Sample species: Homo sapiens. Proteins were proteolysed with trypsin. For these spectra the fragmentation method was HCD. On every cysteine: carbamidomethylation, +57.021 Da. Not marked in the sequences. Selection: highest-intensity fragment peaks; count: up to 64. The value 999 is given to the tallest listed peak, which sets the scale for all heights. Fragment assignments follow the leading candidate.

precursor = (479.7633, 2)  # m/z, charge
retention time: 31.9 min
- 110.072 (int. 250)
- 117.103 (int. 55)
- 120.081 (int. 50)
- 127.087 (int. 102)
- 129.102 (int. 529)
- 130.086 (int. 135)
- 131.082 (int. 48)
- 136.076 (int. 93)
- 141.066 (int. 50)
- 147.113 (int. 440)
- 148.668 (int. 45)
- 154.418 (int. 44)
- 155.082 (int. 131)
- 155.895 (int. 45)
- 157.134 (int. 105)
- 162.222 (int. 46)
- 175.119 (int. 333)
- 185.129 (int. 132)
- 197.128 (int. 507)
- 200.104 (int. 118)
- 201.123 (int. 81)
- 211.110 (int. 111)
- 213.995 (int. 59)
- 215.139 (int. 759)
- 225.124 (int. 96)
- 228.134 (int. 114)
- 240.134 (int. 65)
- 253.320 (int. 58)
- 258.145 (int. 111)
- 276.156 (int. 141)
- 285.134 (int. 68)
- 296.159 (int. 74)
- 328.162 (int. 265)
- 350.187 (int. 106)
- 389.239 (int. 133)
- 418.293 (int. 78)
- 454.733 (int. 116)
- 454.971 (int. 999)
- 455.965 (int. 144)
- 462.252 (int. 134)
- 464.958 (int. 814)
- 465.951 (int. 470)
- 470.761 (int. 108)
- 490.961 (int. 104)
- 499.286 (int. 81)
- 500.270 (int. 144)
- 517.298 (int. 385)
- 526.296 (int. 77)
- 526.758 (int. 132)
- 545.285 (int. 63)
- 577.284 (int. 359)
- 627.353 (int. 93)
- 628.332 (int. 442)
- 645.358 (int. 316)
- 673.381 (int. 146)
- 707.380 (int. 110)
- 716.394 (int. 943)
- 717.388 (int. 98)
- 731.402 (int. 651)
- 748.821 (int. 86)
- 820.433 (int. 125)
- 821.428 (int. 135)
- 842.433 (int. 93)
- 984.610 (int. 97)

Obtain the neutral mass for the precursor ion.
The neutral mass is 957.512 Da, from (m/z − 1.00728) × 2.

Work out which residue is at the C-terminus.
Lysine, i.e. K.

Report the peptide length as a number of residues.
Its length is 8 residues.

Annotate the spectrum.
147.113 -> y_1 | 276.156 -> y_2 | 389.239 -> y_3 | 517.298 -> y_4 | 645.358 -> y_5 | 716.394 -> y_6 | 129.102 -> y_1-H2O | 130.086 -> y_1-NH3 | 258.145 -> y_2-H2O | 499.286 -> y_4-H2O | 500.270 -> y_4-NH3 | 628.332 -> y_5-NH3 | 350.187 -> y_6-NH3(2+) | 225.124 -> b_2-H2O | 296.159 -> b_3-H2O | 215.139 -> a_2 | 470.761 -> precursor-H2O(2+) | 328.162 -> int AQQ

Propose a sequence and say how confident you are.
{"ELAQQIQ[Deamidated]K": "99%"}

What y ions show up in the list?
y1, y2, y3, y4, y5 and y6.

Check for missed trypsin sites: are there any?
No missed cleavages.

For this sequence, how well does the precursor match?
The error is -1.1 ppm relative to the theoretical m/z of 479.7638.